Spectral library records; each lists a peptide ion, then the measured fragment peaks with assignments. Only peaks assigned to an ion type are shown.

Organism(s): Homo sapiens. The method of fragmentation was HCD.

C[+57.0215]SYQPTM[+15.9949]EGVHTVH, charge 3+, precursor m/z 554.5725
101.070 16 immonium Q
110.071 19 immonium H
133.042 39 a1
136.075 86 immonium Y
156.076 79 y1
220.075 44 a2
230.061 16 b2-H2O
248.069 67 b2
255.144 12 y2
292.127 32 YQ internal
393.122 29 b3-H2O
411.133 26 b3
493.254 23 y4
513.733 14 y9++
530.264 25 y10-CH4SO++
539.190 24 b4
548.567 11 prec-H2O+++
562.260 100 y10++
617.282 11 y11-H2O++
617.779 36 y11-NH3++
649.331 16 y6
778.378 18 y7
925.419 23 y8
1123.520 26 y10
Estimated confidence: very high

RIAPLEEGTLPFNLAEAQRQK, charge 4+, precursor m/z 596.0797
102.055 31 immonium E
120.081 12 immonium F
129.102 8 y1-H2O
130.086 6 y1-NH3
147.113 14 y1
157.134 18 IA-CO internal
183.149 5 PL-CO internal
185.129 7 IA internal
187.144 3 TL-CO internal
197.129 6 TL-H2O internal
211.144 6 PL internal
215.138 9 TL internal
217.134 9 PF-CO internal
219.645 12 b4++
228.134 3 NL internal
241.082 3 EE-H2O internal
245.128 6 PF internal
259.093 2 EE internal
270.110 3 EGT-H2O internal
288.119 2 EGT internal
313.235 3 a3
341.229 38 b3
359.170 11 PFN internal
434.572 10 y11+++
434.904 11 y11+++ iso1
438.282 3 b4
472.263 3 y8++
523.371 12 a5
529.289 6 y9++
551.367 41 b5
602.823 7 y10++
630.368 8 y5
642.847 3 y11-NH3++
651.352 100 y11++
680.409 34 b6
707.895 11 y12++
758.420 6 y13++
759.416 10 y6
777.916 6 y14-H2O++
786.931 17 y14++
809.443 8 b7
830.448 16 y7
842.439 8 y15-H2O++
851.445 7 y15++
866.473 6 b8
943.526 7 y8
949.510 10 b9-H2O
967.516 9 b9
1057.568 3 y9
1204.642 2 y10
1301.684 11 y11
Estimated confidence: very high

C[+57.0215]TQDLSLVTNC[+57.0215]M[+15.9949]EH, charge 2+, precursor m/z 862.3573
101.071 14 immonium Q
110.072 15 immonium H
133.043 13 a1
156.076 17 y1
230.114 5 TQ internal
234.091 23 a2
244.074 14 b2-H2O
262.086 38 b2
285.118 4 y2
345.141 16 TQD internal
357.177 8 QDL internal
372.133 16 b3-H2O
390.144 24 b3
432.155 19 y3
458.226 4 TQDL internal
487.160 16 b4-H2O
488.147 16 b4-NH3
505.171 69 b4
574.182 6 y4-H2O
590.260 18 a5
592.188 32 y4
618.252 16 b5
642.231 6 y5-CH4SO
687.276 14 b6-H2O
688.263 5 b6-NH3
689.189 5 y5-NH3
705.284 15 b6
706.222 28 y5
743.273 32 y6-CH4SO
800.364 8 b7-H2O
807.275 100 y6
906.351 59 y7
955.432 15 y8-CH4SO
1019.436 33 y8
1042.456 43 y9-CH4SO
1089.412 5 y9-NH3
1106.464 75 y9
1155.551 5 y10-CH4SO
1219.546 23 y10
1334.558 21 y11
Estimated confidence: very high